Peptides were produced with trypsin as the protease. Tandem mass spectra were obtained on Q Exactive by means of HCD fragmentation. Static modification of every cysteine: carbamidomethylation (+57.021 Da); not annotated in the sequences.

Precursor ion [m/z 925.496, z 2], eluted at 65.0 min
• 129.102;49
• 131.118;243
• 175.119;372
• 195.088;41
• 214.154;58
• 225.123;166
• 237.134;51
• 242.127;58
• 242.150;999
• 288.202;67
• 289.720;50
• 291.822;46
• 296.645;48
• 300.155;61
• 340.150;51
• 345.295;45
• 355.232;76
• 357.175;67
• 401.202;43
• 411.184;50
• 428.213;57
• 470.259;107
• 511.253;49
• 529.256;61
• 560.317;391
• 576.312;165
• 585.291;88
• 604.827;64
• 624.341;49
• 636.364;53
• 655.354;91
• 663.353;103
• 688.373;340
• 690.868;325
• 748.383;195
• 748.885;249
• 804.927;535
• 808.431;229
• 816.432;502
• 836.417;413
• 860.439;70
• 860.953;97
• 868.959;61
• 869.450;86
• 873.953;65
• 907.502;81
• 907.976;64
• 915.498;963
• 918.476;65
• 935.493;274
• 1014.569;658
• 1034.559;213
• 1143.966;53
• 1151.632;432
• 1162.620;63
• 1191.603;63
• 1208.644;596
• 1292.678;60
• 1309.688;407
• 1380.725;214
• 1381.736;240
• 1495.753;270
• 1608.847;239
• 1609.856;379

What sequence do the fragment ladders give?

Precursor neutral mass is 1848.977 Da (m/z 925.496, charge state 2+).

y-ion series, C-terminus onward, starting at 19.018 (water plus a proton):
y1 175.119: +156.101 = R
y2 288.202: +113.083 = L/I
y 560.317: +272.115 = an unresolved gap
y 688.373: +128.056 = Q
y 816.432: +128.059 = Q
y 915.498: +99.066 = V
y 1014.569: +99.071 = V
y 1151.632: +137.063 = H
y 1208.644: +57.012 = G
y 1309.688: +101.044 = T
y 1380.725: +71.037 = A
y 1495.753: +115.028 = D
y 1608.847: +113.094 = L/I
The whole peptide (MH+) lies 241.14 above the last y ion, matching possibly L/I + Q

b series | from N-terminus | start H+ (1.007):
b2 242.150: +241.143 = possibly L/I + Q
b3 355.232: +113.082 = L/I
b4 470.259: +115.027 = D
b 836.417: +366.158 = an unresolved gap
b 935.493: +99.076 = V
b 1034.559: +99.066 = V
b 1162.620: +128.061 = Q

Partial sequence: <241.143>LDATGHVVQQ<272.115>LR. Each L may be isoleucine.

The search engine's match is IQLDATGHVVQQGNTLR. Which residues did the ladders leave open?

241.143 = IQ (calculated 241.143)
272.115 = GNT (calculated 272.112)
The peptide's calculated mass is 1848.981 Da.

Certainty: confident
Identified fragments:
ion	m/z
y1	175.119
int. GH	195.088
a2	214.154
b2-NH3	225.123
int. HV	237.134
b2	242.150
y2	288.202
int. LDA	300.155
b3	355.232
int. QLD	357.175
int. LDAT	401.202
int. QLDA	428.213
b4	470.259
y5	560.317
y10++	576.312
y11++	604.827
b6-H2O	624.341
y12++	655.354
y6	688.373
y13++	690.868
y14++	748.383
y14++ 13C	748.885
y15++	804.927
a8	808.431
y7	816.432
b8	836.417
y16-NH3++	860.439
y16++	868.959
a9	907.502
y8	915.498
b9-NH3	918.476
b9	935.493
y9	1014.569
b10	1034.559
y10	1151.632
b11	1162.620
y11-NH3	1191.603
y11	1208.644
y12-NH3	1292.678
y12	1309.688
y13	1380.725
y13 13C	1381.736
y14	1495.753
y15	1608.847
y15 13C	1609.856